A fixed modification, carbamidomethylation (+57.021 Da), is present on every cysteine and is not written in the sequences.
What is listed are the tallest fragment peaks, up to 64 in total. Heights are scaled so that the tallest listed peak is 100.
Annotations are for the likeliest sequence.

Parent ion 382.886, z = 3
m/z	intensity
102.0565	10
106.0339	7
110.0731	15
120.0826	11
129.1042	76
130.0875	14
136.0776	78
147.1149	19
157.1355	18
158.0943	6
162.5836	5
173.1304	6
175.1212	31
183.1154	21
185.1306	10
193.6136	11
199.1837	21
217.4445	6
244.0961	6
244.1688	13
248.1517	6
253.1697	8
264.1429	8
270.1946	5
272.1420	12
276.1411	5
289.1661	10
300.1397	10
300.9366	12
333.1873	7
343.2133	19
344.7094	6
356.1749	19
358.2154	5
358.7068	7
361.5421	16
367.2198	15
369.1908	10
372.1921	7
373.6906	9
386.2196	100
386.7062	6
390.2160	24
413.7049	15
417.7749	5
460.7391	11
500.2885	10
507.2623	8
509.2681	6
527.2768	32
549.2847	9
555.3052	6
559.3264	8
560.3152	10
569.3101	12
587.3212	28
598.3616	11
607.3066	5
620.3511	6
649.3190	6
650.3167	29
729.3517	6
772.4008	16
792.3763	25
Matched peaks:
175.1212 y1 +R
289.1661 y2 +N
386.2196 y3 +P
193.6136 y3++
549.2847 y4 +Y
792.3763 y6 +NE
460.7391 y7++ +K
598.3616 b5
158.0943 y1-NH3
272.1420 y2-NH3
369.1908 y3-NH3
199.1837 a2
372.1921 internal KNE
102.0565 imm(E)
136.0776 imm(Y)
Sequence: LLKNEYPNR 0.99
Mods: none
Molecular formula: C51H83N15O15
Calculated monoisotopic mass: 1145.6193 Da
Protein match: Helix-turn-helix domain-containing protein (RAK27_08080, A0AAW9K8K8)
Protein positions: 18-26
Precursor neutral mass: 1145.636 Da

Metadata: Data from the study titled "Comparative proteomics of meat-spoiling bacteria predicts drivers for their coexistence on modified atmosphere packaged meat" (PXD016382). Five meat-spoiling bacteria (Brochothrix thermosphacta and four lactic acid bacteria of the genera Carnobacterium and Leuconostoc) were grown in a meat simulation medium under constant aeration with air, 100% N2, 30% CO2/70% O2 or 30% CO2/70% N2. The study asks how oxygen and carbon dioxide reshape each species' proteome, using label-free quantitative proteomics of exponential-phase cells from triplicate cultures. Experimental condition: material: bacterial cells; medium: meat simulation medium; time: exponential growth phase. Proteolysis was carried out with trypsin. The spectra come from Q Exactive HF-X, and fragmentation was by HCD.